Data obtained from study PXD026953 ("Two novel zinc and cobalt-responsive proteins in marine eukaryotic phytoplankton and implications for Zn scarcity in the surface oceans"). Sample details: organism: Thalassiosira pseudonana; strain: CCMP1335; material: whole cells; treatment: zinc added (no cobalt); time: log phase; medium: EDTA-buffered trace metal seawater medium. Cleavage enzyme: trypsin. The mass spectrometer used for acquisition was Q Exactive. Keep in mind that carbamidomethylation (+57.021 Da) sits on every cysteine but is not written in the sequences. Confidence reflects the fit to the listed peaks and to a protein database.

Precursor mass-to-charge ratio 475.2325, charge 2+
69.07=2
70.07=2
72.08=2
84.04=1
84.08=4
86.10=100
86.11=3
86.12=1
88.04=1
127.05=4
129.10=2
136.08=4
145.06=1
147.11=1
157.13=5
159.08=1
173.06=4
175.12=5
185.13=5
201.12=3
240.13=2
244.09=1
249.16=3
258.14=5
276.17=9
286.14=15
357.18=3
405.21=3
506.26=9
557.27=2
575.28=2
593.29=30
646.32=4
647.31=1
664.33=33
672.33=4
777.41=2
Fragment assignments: y1 at 175.12, y2 at 276.17, y3 at 405.21, y4 at 506.26, y5 at 593.29, y6 at 664.33, y7 at 777.41, b2 at 173.06, b3 at 286.14, b4 at 357.18, y5-H2O at 575.28, y6-H2O at 646.32, a2 at 145.06, a3 at 258.14, IA-CO internal at 157.13, AS internal at 159.08, IA internal at 185.13, imm(E-H2O) at 84.04, imm(L/I) at 86.10, imm(D) at 88.04
Rank 1: GDIASTETR, probability 0.99
Mods: none; Error: -0.8 ppm; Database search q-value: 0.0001; Order taken from the database: G1-D2